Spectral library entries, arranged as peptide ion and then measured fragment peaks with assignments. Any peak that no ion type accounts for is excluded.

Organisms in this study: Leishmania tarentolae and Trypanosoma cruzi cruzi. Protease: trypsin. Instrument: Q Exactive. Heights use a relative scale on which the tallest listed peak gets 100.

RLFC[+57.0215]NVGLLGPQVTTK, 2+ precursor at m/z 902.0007
129.102	20	y1-18
130.086	11	y1-17
147.113	24	y1
198.124	10	internal PQ-28
226.119	31	internal PQ
230.151	17	y2-18
248.160	49	y2
268.167	13	internal LGP
283.140	25	internal GPQ
349.207	58	y3
382.210	14	internal GPQV
396.226	10	internal LGPQ
448.276	19	y4
673.389	15	y6
727.903	13	b13^2+
730.409	41	y7
762.410	15	a6
790.404	20	b6
843.493	18	y8
847.419	10	b7
893.001	19	p-18^2+
893.491	40	p-17^2+
932.509	23	a8
960.505	55	b8
1013.589	10	y10
1045.593	23	a9
1056.564	11	b9-17
1073.590	100	b9
1130.617	83	b10
1355.730	37	b12
1454.797	29	b13
1455.806	36	b13 13C
1527.845	11	a14
1555.851	15	b14
Conf.: almost certain, 99%

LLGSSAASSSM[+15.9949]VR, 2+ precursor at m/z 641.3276
145.061	4	internal GS
171.114	4	internal LG
199.180	100	a2
227.176	35	b2
284.196	11	b3
444.259	5	y4-64
508.254	7	y4
595.287	6	y5
682.321	31	y6
689.355	10	y7-64
753.354	31	y7
760.390	9	y8-64
824.392	16	y8
847.425	13	y9-64
911.420	18	y9
991.481	31	y11-64
1055.483	39	y11
Conf.: almost certain, 99%

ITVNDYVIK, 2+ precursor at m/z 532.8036
74.061	2	immonium T
84.081	2	immonium K-17
86.097	100	immonium L/I
129.102	4	y1-18
130.087	3	y1-17
136.076	2	immonium Y
147.113	8	y1
173.129	8	internal TV-28
183.113	1	internal TV-18
187.144	22	a2
197.128	6	b2-18
201.123	2	internal TV
215.139	12	b2
230.077	1	internal ND
242.187	1	y2-18
260.197	4	y2
296.197	2	b3-18
329.145	3	internal VND
359.266	3	y3
378.166	2	internal DYV
393.141	4	internal NDY
430.192	1	internal TVND
492.210	7	internal VNDY
522.331	3	y4
637.356	2	y5
751.399	8	y6
850.467	12	y7
951.517	11	y8
Conf.: almost certain, 99%